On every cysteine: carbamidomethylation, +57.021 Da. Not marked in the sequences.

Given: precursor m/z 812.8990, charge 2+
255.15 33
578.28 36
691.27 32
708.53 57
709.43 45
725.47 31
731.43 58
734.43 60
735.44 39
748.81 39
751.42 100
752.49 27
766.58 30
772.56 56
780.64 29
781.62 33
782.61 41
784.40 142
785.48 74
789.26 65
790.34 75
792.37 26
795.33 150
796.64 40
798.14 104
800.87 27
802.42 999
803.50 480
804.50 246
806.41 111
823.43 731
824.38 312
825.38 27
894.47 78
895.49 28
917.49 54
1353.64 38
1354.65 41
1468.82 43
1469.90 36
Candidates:
* RGAYFLDAPMSGSPR (high, 90%)
Mods: none
Formula: C71H109N21O21S
Theoretical neutral mass: 1623.7828 Da
Precursor error: +0.4 ppm
Matched intensity: 70%
Backbone bonds with an ion: 5 of 14
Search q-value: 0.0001
Protein match: Dehydrogenase-like protein (Tb03.27F10.410, Q57WY0)
Taxon: Trypanosoma brucei
Order not shown by the fragments: G2-L6, P9-S13, P14-R15
Fragment matches: {"y2-NH3": 255.15, "b5-NH3": 578.28, "b6-NH3": 691.27, "b6": 708.53, "y7": 731.43, "y8-H2O": 784.40, "y8": 802.42, "y8 13C": 803.50, "b7-NH3": 806.41, "b7": 823.43, "b7 13C": 824.38, "b8": 894.47, "b8 13C": 895.49, "y9": 917.49, "b13": 1353.64, "y14": 1468.82, "y14 13C": 1469.90}

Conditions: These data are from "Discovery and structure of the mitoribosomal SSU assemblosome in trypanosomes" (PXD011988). The analysed material came from Trypanosoma brucei brucei TREU927. Reduction (TCEP), alkylation (iodoacetamide), Lys-C and trypsin digestion, Sep-Pak tC18 cleanup; LC-MS/MS on LTQ Orbitrap Elite, 120,000 resolution MS1, ion trap fragmentation. Recorded for this sample: strain: TREU927; material: affinity-purified mitoribosomal small subunit assembly intermediate. Peptides were produced with trypsin as the protease. Instrument = LTQ Orbitrap Elite. The fragment scans are low resolution (about ±0.5 m/z).